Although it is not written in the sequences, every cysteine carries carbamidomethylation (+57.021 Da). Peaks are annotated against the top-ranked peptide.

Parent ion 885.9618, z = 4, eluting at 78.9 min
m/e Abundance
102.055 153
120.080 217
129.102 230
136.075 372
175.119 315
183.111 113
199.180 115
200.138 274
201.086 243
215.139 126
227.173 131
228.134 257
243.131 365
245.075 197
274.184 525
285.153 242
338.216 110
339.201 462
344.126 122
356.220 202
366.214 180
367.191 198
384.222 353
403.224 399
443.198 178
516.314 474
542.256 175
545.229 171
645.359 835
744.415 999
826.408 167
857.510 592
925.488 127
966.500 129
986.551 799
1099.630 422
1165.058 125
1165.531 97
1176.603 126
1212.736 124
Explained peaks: y1 (175.119), y2 (274.184), y3 (403.224), y4 (516.314), y5 (645.359), y6 (744.415), y7 (857.510), y8 (986.551), y9 (1099.630), y10 (1212.736), b2 (228.134), b3 (285.153), b4 (384.222), b8 (826.408), b9 (925.488), b21++ (1165.058), b4-H2O (366.214), b4-NH3 (367.191), a2 (200.138), internal LL-CO (199.180), internal AE (201.086), internal EL-CO (215.139), internal LL (227.173), internal EL (243.131), internal ED (245.075), internal PDM (344.126), internal ELL (356.220), internal VPDM (443.198), imm E (102.055), imm F (120.080)
What it could be:
* QVGVPDMVVFLNKEDQVDDAELLELVELEVR (very high, 99%)
PTMs: none
Calculated monoisotopic mass: 3539.8069 Da
Mass error: +3.2 ppm
Measured neutral mass: 3539.818 Da
Order not shown by the fragments: Q1-V2, P5-V8, F10-E21

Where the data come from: Source organism: Arabidopsis thaliana. Digestion protease: trypsin. Acquired on Q Exactive Plus.